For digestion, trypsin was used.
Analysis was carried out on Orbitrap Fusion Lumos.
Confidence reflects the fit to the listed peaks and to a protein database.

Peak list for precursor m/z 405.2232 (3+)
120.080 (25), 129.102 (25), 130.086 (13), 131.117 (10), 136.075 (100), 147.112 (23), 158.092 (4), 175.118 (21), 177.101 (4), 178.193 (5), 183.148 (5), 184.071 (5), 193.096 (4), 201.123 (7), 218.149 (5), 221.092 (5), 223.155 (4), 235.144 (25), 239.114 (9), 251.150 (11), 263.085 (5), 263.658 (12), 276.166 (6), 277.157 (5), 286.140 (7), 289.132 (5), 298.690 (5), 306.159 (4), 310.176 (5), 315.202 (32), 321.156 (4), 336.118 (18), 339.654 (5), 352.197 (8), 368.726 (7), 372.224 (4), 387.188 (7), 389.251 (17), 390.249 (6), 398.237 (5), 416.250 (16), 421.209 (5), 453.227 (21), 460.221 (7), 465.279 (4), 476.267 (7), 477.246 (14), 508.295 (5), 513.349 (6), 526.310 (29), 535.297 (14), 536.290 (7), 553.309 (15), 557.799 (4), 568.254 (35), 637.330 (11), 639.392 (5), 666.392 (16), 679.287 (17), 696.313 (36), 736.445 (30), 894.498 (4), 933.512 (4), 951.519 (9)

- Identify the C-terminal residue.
  Lysine (K)

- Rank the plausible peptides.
  VYGDIIHTPAK (99%)

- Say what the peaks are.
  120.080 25 ?
129.102 25 y1-H2O
130.086 13 y1-NH3
131.117 10 ?
136.075 100 Y immonium
147.112 23 y1
158.092 4 ?
175.118 21 ?
177.101 4 ?
178.193 5 ?
183.148 5 ?
184.071 5 ?
193.096 4 ?
201.123 7 y2-NH3
218.149 5 y2
221.092 5 ?
223.155 4 ?
235.144 25 a2
239.114 9 ?
251.150 11 ?
263.085 5 ?
263.658 12 ?
276.166 6 ?
277.157 5 y5++
286.140 7 GDI internal
289.132 5 ?
298.690 5 ?
306.159 4 ?
310.176 5 ?
315.202 32 y3
321.156 4 ?
336.118 18 YGD internal
339.654 5 ?
352.197 8 IHT internal
368.726 7 ?
372.224 4 ?
387.188 7 ?
389.251 17 ?
390.249 6 ?
398.237 5 y4-H2O
416.250 16 y4
421.209 5 ?
453.227 21 ?
460.221 7 ?
465.279 4 IIHT internal
476.267 7 y9++
477.246 14 ?
508.295 5 ?
513.349 6 ?
526.310 29 ?
535.297 14 y5-H2O
536.290 7 ?
553.309 15 y5
557.799 4 y10++
568.254 35 ?
637.330 11 ?
639.392 5 ?
666.392 16 y6
679.287 17 ?
696.313 36 ?
736.445 30 ?
894.498 4 y8
933.512 4 y9-H2O
951.519 9 y9
Likely also present: KGSGFPIHLTR (3+), giving y1 at 175.118, y2 at 276.166, y3 at 389.251, b5 at 477.246, y4 at 526.310, y5 at 639.392, y6 at 736.445